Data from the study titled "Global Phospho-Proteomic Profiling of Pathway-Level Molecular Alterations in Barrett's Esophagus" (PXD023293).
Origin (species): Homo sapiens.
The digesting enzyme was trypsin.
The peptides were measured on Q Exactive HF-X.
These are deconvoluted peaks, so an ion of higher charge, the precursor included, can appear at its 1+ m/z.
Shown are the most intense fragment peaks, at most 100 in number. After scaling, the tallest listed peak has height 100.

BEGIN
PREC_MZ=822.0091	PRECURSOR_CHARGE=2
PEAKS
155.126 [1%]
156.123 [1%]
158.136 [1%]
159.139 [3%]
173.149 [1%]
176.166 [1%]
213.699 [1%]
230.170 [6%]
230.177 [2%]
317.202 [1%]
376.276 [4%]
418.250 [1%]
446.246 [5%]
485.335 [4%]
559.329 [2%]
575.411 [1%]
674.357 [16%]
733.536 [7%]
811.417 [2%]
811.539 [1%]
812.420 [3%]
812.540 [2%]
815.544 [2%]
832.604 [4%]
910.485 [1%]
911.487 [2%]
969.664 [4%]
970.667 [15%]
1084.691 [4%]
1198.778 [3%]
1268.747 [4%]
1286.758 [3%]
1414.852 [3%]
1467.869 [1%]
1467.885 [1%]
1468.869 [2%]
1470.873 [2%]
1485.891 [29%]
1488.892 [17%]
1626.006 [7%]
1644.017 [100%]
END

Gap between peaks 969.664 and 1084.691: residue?
The residue matching the gap of 115.027 is aspartate (D), residue mass 115.027.

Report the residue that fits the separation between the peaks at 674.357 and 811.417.
The observed gap, 137.060, agrees with the residue mass of histidine (H), 137.059.

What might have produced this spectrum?
[TMT6plex]-SEIDHVK[TMT6plex]K[TMT6plex]
Conf.: 0.99

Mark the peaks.
230.170: intact tag
317.202: b1
376.276: y1
418.250: a2
446.246: b2
485.335: y4 2+
559.329: b3
674.357: b4
733.536: y2
811.417: b5
832.604: y3
910.485: b6
969.664: y4
1084.691: y5